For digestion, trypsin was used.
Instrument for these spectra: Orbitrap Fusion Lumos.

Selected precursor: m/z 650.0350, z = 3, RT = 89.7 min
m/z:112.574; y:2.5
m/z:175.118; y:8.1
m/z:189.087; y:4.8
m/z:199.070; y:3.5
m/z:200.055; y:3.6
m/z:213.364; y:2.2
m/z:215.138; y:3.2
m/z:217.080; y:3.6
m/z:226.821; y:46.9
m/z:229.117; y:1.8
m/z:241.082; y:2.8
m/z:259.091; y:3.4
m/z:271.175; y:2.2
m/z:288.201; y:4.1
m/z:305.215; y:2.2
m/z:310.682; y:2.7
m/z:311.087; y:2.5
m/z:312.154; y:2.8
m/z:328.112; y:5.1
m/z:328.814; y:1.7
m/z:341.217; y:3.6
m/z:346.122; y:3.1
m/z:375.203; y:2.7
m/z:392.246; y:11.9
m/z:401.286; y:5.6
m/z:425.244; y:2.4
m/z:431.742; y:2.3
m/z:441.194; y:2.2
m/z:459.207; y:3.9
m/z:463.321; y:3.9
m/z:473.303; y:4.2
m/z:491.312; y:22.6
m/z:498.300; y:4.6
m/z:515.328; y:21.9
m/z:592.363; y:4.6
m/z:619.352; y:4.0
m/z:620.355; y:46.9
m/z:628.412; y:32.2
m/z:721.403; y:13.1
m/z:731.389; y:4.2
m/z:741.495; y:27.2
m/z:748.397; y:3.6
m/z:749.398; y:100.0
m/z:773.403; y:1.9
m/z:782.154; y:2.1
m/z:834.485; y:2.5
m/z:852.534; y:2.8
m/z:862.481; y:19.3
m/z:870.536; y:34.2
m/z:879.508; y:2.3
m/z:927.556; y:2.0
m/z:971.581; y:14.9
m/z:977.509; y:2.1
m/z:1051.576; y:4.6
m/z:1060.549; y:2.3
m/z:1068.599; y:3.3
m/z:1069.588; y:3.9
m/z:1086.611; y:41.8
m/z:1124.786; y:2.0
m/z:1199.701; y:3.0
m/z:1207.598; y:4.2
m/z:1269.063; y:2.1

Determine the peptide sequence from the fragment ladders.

The precursor's neutral mass is 1947.083 Da, given m/z 650.0350 and charge 3+.

Beginning at water plus a proton (19.018), read the y ions from the C-terminus:
y1 175.118: +156.100 = R
y2 288.201: +113.083 = L/I
y3 401.286: +113.085 = L/I
y4 515.328: +114.042 = N
y5 628.412: +113.084 = L/I
y6 741.495: +113.083 = L/I
y7 870.536: +129.041 = E
y8 971.581: +101.045 = T
y9 1086.611: +115.030 = maybe D
y10 1199.701: +113.090 = L/I
Taking the last y ion from MH+ leaves 748.39 = an unread stretch

b series from the N-terminal end, starting value H+ (1.007):
b1 392.246: +391.239 = S with the terminal +304.21
b2 491.312: +99.066 = V
b3 620.355: +129.043 = E
b4 749.398: +129.043 = E
b5 862.481: +113.083 = L/I
b6 977.509: +115.028 = maybe D
b8 1207.598: +230.089 = a gap consistent with E + T, or M + V

From these steps alone: (+304.21)-SVEEL[gap 115.028]TELLNLLR. Any L could be I.

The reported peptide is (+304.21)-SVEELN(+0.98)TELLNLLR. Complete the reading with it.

- N(+0.98): calculated 115.027, observed 115.028
The peptide's calculated mass is 1947.085 Da.

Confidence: near certain
Fragment annotation: 175.118 -> y_1, 189.087 -> int N(+0.98)T-CO, 199.070 -> int N(+0.98)T-H2O, 217.080 -> int N(+0.98)T, 229.117 -> int VE, 241.082 -> int EE-H2O, 259.091 -> int EE, 271.175 -> y_2-NH3, 288.201 -> y_2, 305.215 -> tag ion, 328.112 -> int N(+0.98)TE-H2O, 341.217 -> int LLN, 346.122 -> int N(+0.98)TE, 392.246 -> b_1, 401.286 -> y_3, 459.207 -> int ELN(+0.98)T, 463.321 -> a_2, 473.303 -> b_2-H2O, 491.312 -> b_2, 498.300 -> y_4-NH3, 515.328 -> y_4, 592.363 -> a_3, 620.355 -> b_3, 628.412 -> y_5, 721.403 -> a_4, 731.389 -> b_4-H2O, 741.495 -> y_6, 749.398 -> b_4, 834.485 -> a_5, 852.534 -> y_7-H2O, 862.481 -> b_5, 870.536 -> y_7, 971.581 -> y_8, 977.509 -> b_6, 1060.549 -> b_7-H2O, 1068.599 -> y_9-H2O, 1069.588 -> y_9-NH3, 1086.611 -> y_9, 1199.701 -> y_10, 1207.598 -> b_8